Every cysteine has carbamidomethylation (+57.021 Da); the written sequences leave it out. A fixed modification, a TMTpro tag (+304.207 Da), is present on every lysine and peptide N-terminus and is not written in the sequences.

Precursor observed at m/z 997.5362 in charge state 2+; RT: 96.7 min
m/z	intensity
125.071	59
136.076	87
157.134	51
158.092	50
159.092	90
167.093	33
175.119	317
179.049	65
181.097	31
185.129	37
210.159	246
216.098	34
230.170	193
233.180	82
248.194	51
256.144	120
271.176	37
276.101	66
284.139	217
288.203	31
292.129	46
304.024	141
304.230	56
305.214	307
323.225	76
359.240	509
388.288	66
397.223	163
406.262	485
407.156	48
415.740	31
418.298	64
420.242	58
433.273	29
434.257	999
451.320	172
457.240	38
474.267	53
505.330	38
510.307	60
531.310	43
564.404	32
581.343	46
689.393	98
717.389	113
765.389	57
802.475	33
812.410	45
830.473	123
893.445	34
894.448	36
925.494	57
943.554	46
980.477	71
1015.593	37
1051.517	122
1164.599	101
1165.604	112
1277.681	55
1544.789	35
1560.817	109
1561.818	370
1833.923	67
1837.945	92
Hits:
- EPWLLASQYQDAIR - 0.99
Modifications: only the fixed ones; Calculated mass: 1993.0594 Da; Precursor mass error: -0.8 ppm; Share of listed intensity explained: 68%; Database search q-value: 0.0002; Residues whose order the peaks leave open: Y9-Q10
Peak annotations: immonium Y = 136.076, int LA-CO = 157.134, y(1)-NH3 = 158.092, immonium W = 159.092, y(1) = 175.119, int LA = 185.129, int SQ = 216.098, int PW-CO = 256.144, y(2)-NH3 = 271.176, int PW = 284.139, y(2) = 288.203, int QY = 292.129, intact tag = 305.214, y(3) = 359.240, int PWL = 397.223, a(1) = 406.262, int YQD = 407.156, b(1) = 434.257, y(4)-NH3 = 457.240, y(4) = 474.267, int PWLL = 510.307, b(2) = 531.310, int PWLLA = 581.343, a(3) = 689.393, b(3) = 717.389, y(6) = 765.389, a(4) = 802.475, b(4) = 830.473, y(7) = 893.445, y(7)+i = 894.448, b(5) = 943.554, y(8) = 980.477, y(9) = 1051.517, y(10) = 1164.599, y(10)+i = 1165.604, y(11) = 1277.681, y(13) = 1560.817

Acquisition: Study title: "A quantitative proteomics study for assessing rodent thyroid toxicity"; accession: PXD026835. Biological source: Rattus norvegicus. Recorded for this sample: strain: Wistar (RjHan:WI), male; material: liver; fraction: 1. The peptides come from proteins digested with trypsin. Run on Q Exactive HF, fragmented with HCD.